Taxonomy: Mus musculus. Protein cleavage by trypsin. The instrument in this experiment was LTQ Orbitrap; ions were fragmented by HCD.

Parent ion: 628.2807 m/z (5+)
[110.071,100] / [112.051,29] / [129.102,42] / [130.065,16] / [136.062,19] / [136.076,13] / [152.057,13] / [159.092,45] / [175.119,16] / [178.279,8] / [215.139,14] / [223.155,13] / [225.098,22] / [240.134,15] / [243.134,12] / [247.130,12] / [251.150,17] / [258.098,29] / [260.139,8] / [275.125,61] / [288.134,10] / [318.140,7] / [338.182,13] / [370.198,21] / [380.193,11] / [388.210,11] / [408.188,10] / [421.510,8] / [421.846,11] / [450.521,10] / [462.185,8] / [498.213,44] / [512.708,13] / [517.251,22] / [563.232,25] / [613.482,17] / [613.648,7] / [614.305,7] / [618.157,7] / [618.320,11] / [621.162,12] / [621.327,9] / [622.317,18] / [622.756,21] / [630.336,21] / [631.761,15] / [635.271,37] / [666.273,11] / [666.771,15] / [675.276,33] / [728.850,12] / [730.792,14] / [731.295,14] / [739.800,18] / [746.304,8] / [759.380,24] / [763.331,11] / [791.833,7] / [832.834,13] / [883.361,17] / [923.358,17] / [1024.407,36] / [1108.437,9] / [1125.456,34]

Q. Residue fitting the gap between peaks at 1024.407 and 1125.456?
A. Measured gap 101.049 versus residue mass 101.048: a match to threonine (T).

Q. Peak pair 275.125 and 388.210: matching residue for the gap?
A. The observed gap, 113.085, agrees with the residue mass of leucine or isoleucine (L/I), 113.084.

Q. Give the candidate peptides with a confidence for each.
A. HHLELEKQNNETWESHTTC[+57.0215]QHC[+57.0215]YR [very strong]

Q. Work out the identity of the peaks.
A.
H immonium 110.071
Y immonium 136.076
W immonium 159.092
y1 175.119
LE-CO internal 215.139
HL-CO internal 223.155
SH internal 225.098
LE internal 243.134
a2 247.130
HL internal 251.150
TW-CO internal 260.139
b2 275.125
TW internal 288.134
y4²⁺ 318.140
y2 338.182
b3-H2O 370.198
b6²⁺ 380.193
b3 388.210
y9³⁺ 421.510
y9³⁺ 13C 421.846
y10³⁺ 450.521
y6²⁺ 462.185
y3 498.213
y7²⁺ 512.708
b4 517.251
y8²⁺ 563.232
b10²⁺ 622.317
y9-H2O²⁺ 622.756
b5 630.336
y9²⁺ 631.761
y4 635.271
y10-H2O²⁺ 666.273
y10-H2O²⁺ 13C 666.771
y10²⁺ 675.276
b12-NH3²⁺ 728.850
y11-H2O²⁺ 730.792
y11-H2O²⁺ 13C 731.295
y11²⁺ 739.800
y5-NH3 746.304
b6 759.380
y5 763.331
y12²⁺ 832.834
y13²⁺ 883.361
y6 923.358
y7 1024.407
y8-NH3 1108.437
y8 1125.456

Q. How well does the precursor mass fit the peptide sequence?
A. Calculated m/z: 628.2798; error: +1.4 ppm.

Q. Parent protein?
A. Zinc finger protein 280C (Znf280c, Q6P3Y5), residues 344 to 367.

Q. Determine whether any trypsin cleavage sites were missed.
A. 1 in total, after K7.

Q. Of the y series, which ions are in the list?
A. y1, y2, y3, y4, y5, y6, y7, y8, y9, y10, y11, y12 and y13.